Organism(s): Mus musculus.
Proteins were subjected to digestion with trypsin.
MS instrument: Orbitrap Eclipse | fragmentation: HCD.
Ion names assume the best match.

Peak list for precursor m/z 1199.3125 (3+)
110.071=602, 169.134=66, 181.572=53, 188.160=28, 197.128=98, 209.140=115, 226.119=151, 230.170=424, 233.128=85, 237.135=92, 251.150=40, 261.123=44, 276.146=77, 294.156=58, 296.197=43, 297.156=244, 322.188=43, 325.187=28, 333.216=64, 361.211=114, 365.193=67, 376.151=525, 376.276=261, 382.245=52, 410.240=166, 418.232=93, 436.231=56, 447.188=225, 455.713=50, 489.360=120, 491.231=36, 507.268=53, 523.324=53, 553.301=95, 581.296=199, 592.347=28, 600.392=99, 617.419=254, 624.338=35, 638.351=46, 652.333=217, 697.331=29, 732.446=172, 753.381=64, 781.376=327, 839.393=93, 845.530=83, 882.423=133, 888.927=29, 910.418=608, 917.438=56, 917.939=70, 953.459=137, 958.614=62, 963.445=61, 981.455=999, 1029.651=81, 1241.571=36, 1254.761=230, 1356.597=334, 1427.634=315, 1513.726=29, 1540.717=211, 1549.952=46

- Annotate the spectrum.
  - imm(H), 110.071
- internal PV-CO, 169.134
- internal PV, 197.128
- internal HV-CO, 209.140
- internal PQ, 226.119
- whole tag, 230.170
- internal PY-CO, 233.128
- internal HV, 237.135
- internal IH, 251.150
- internal PY, 261.123
- internal HVG, 294.156
- internal PVV, 296.197
- internal PQA, 297.156
- internal AIH, 322.188
- internal VPQ, 325.187
- a1, 333.216
- b1, 361.211
- internal HVGA, 365.193
- internal PYD, 376.151
- y1, 376.276
- internal PQAL, 410.240
- b2, 418.232
- internal APYD, 447.188
- y2, 489.360
- internal PQALI, 523.324
- a3, 553.301
- b3, 581.296
- internal PVVPQA, 592.347
- y3-NH3, 600.392
- y3, 617.419
- a4, 624.338
- internal PQALID, 638.351
- b4, 652.333
- internal PYDAIH, 697.331
- y4, 732.446
- a5, 753.381
- b5, 781.376
- b13++, 839.393
- y5, 845.530
- a6, 882.423
- b14++, 888.927
- b6, 910.418
- b15++, 917.438
- b15++ iso1, 917.939
- a7, 953.459
- y6, 958.614
- b7-H2O, 963.445
- b7, 981.455
- y7, 1029.651
- b9, 1241.571
- y9, 1254.761
- b10, 1356.597
- b11, 1427.634
- b12, 1540.717
- y12, 1549.952

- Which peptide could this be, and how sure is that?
  (tmt)-MGYAEEAPYDAIHVGAAAPVVPQALIDQLK(tmt) 0.99

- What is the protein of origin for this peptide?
  Protein-L-isoaspartate(D-aspartate) O-methyltransferase (Pcmt1, P23506), residues 145 to 174.